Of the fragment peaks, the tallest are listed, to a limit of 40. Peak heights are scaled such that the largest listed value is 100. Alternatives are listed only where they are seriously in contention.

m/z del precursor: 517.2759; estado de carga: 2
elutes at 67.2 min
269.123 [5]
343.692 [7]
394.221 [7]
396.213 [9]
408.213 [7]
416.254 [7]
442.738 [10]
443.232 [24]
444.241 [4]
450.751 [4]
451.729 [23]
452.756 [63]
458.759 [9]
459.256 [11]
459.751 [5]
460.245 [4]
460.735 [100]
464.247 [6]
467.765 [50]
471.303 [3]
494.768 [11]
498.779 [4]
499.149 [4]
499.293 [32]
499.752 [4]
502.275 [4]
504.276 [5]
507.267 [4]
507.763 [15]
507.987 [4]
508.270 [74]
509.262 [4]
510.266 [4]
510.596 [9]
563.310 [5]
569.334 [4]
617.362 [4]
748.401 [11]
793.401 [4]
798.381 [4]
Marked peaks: 269.12 b2-NH3 | 343.69 b5++ | 408.21 b6++ | 444.24 y7-NH3++ | 451.73 b7++ | 452.76 y7++ | 504.28 y4 | 508.27 prec-H2O++ | 617.36 y5 | 748.40 y6
Call: ERMLRESL, probability 0.99
PTMs: none; Chemical formula: C42H76N14O14S; Precursor mass error: -1.3 ppm; Share of listed intensity explained: 36%; Cleavages seen: 7 of 7; Source protein: Nuclear pore complex protein Nup155 (NUP155, O75694); Position in protein: 894-901; Taxon: Homo sapiens; Precursor neutral mass: 1032.537 Da; Stretches of unproven order: none

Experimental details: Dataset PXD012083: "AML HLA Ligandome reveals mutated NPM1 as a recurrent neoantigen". Origin (species): Homo sapiens. Sample details: material: peripheral blood mononuclear cells; clinical group: acute myeloid leukemia; extract: HLA-bound peptides (immunoprecipitation). Protease: none. Precursors were fragmented using CID.